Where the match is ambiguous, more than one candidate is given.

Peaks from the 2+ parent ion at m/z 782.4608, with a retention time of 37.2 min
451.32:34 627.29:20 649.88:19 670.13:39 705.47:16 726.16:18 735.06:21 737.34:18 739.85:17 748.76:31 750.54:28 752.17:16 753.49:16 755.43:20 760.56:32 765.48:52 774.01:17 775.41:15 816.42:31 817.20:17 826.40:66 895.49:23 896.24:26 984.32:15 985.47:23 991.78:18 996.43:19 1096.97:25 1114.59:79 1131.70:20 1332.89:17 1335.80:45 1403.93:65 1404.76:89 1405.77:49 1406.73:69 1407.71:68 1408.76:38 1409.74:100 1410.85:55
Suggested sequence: [TMTpro]-QHVFPAEK[TMTpro]
Probability: 0.98
PTMs: a TMTpro tag on the N-terminus and a TMTpro tag on K8 | Formula: C60[13C]14H116N14[15N]4O18 | Bonds covered: 5 of 7 | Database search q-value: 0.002 | Protein match: Acyl-CoA dehydrogenase family member 11 (Acad11, Q80XL6) | Protein positions: 391-398 | Taxon: Mus musculus
Identified fragments:
451.32  y1
748.76  y4
895.49  y5
1131.70  y7
816.42  b4
984.32  b6

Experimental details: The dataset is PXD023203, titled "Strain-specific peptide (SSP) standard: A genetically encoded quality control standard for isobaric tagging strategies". The specimen is from Mus musculus. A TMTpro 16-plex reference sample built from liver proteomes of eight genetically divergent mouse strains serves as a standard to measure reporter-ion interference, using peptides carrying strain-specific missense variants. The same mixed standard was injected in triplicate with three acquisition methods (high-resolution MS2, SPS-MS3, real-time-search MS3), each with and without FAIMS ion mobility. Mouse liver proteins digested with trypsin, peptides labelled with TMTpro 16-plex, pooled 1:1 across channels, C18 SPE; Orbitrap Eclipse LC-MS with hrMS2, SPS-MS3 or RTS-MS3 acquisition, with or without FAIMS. Peptides were produced with trypsin as the protease. Run on Orbitrap Eclipse, fragmented with CID. Fragments were measured at unit resolution, so match them within 0.5 m/z.